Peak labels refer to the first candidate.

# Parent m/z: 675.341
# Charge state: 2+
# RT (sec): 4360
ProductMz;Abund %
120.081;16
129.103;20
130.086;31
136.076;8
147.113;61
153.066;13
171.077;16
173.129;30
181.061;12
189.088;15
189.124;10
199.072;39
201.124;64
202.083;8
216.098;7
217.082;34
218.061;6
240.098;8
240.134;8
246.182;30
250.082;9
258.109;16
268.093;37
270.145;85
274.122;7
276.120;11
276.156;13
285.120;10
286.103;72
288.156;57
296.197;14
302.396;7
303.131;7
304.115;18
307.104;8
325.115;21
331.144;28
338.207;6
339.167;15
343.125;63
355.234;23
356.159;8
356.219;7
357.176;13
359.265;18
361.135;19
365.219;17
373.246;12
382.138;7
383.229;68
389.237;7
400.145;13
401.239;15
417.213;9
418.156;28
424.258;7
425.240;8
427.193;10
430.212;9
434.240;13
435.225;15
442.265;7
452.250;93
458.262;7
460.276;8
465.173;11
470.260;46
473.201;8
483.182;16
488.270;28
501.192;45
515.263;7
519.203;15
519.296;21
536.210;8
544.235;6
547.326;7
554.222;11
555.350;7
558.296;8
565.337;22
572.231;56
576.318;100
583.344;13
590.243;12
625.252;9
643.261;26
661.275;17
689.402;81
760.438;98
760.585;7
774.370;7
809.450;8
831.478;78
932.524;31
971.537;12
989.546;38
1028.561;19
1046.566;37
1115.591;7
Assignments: y1 (147.113), y2 (246.182), y3 (359.265), y4 (519.296), y5 (576.318), y6 (689.402), y7 (760.438), y8 (831.478), y9 (932.524), y10 (989.546), y11 (1046.566), b2 (217.082), b3 (304.115), b4 (361.135), b5 (418.156), b6 (519.203), b7 (590.243), b8 (661.275), b9 (774.370), y1-H2O (129.103), y1-NH3 (130.086), y10-H2O (971.537), y11-H2O (1028.561), y12-H2O (1115.591), y12-H2O²⁺ (558.296), b2-H2O (199.072), b3-H2O (286.103), b4-H2O (343.125), b5-H2O (400.145), b6-H2O (501.192), b7-H2O (572.231), a2 (189.088), a3 (276.120), SGG internal (202.083), GGT internal (216.098), GC(cam) internal (218.061), C(cam)L internal (274.122), TSGG internal (303.131), LGC(cam) internal (331.144), GC(cam)LV internal (430.212)
Candidates, best first: {"(fo)-STSGGTAALGC(cam)LVK": "60%", "S(fo)TSGGTAALGC(cam)LVK": "15%", "ST(fo)SGGTAALGC(cam)LVK": "10%"}
Neutral mass: 1348.667 Da

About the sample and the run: The sample under study is from Homo sapiens. Digested with trypsin. Mass spectrometer: Q Exactive HF.